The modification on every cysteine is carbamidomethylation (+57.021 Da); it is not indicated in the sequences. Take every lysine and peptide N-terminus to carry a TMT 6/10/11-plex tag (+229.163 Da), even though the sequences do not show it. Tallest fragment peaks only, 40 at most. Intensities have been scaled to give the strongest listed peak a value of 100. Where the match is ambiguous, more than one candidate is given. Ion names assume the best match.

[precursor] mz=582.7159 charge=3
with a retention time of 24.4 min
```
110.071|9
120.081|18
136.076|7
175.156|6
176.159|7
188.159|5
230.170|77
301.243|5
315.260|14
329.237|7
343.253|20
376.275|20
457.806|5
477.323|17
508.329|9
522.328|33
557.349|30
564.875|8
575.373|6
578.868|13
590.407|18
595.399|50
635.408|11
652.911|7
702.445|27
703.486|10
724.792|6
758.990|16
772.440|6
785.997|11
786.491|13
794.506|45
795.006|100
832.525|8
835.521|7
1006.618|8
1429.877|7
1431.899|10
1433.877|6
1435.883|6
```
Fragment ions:
y1 +K: 376.275
y2 +T: 477.323
y3 +L: 590.407
y4 +I: 703.486
y5 +E: 832.525
y6(2+) +K: 595.399
y7(2+) +D: 652.911
y8(2+) +V: 702.445
b1 +I: 343.253
b3 +VD: 557.349
b4(2+) +K: 457.806
b5(2+) +E: 522.328
b6(2+) +I: 578.868
b7(2+) +L: 635.408
a1: 315.260
tag ion: 230.170
Peptide call: IVDKEILTK - confident, 99%
Elemental formula: C72[13C]12H147N14[15N]3O21
Theoretical neutral mass: 1745.1271 Da
Mass error: -0.7 ppm
Explained intensity: 52%
Backbone bonds with an ion: 8 of 8
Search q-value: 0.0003
Protein's organism: Gallus gallus
Order not shown by the fragments: none

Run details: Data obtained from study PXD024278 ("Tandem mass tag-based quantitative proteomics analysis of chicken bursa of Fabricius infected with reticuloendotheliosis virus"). Taxon: Gallus gallus. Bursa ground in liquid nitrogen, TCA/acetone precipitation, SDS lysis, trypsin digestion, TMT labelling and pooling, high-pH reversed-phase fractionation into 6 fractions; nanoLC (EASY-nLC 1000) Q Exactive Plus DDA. Recorded for this sample: strain: specific-pathogen-free chicken; material: bursa of Fabricius; fraction: 8. Protease used: trypsin. Instrument: Q Exactive Plus; fragmentation: HCD.